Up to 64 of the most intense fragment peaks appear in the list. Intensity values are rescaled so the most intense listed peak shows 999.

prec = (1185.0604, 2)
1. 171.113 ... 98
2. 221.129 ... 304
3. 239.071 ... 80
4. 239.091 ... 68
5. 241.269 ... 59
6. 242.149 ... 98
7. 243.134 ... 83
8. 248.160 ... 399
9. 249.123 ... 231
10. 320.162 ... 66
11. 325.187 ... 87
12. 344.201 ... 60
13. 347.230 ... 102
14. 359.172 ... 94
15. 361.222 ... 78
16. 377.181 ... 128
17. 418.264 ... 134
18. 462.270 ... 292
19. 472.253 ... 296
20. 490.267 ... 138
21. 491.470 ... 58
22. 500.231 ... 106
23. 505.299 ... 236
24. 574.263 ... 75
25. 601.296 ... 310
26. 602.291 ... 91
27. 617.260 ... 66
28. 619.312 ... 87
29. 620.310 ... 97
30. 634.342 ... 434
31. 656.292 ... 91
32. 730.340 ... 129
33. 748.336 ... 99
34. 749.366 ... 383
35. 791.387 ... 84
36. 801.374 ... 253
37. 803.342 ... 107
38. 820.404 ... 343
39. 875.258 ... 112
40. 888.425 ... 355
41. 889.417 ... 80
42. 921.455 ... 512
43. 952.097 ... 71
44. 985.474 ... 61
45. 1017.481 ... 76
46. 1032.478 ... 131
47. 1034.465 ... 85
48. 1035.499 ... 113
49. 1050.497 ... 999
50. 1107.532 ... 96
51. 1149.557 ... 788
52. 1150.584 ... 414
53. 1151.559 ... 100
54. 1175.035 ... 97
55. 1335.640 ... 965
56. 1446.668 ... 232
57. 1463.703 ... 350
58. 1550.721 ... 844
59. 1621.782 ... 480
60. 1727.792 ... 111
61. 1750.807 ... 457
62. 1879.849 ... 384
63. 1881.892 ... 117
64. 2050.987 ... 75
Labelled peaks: 1050.50 [y10], 1335.64 [y12], 1550.72 [y14], 1149.56 [y11], 921.46 [y9], 1621.78 [y15], 1750.81 [y16], 634.34 [y6], 248.16 [y2], 1879.85 [y17], 749.37 [y7], 888.43 [b9-H2O], 1463.70 [y13], 820.40 [y8], 601.30 [b6-H2O], 221.13 [a2], 472.25 [b5-H2O], 462.27 [a5], 801.37 [b8-H2O], 505.30 [y5], 1446.67 [y13-NH3], 249.12 [b2], 490.27 [b5], 418.26 [y4], 1032.48 [y10-H2O], 730.34 [b7-H2O], 377.18 [b4], 347.23 [y3], 171.11 [internal GL], 242.15 [internal AGL], 359.17 [b4-H2O], 619.31 [b6], 1034.47 [b10], 243.13 [internal LE], 320.16 [b3]
Peptide call: TFAGLEEASQWVETADESAVTK - very high, 99%
Molecular formula: C103H157N25O39 | Theoretical neutral mass: 2368.1071 Da | Explained intensity: 80% | Protein: Uncharacterized protein (GL50803_00137753, A8BYT7) | Position in protein: 1346-1367 | Protein's organism: Giardia intestinalis | Residues whose order the peaks leave open: T1-F2, T21-K22

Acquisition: The sample was obtained from Giardia lamblia ATCC 50803. Recorded for this sample: material: trophozoite cells; medium: TYI-S-33; strain: WB-C6; genotype: parental, metronidazole sensitive. Protease for the digest: trypsin. Setup: Q Exactive Plus, HCD.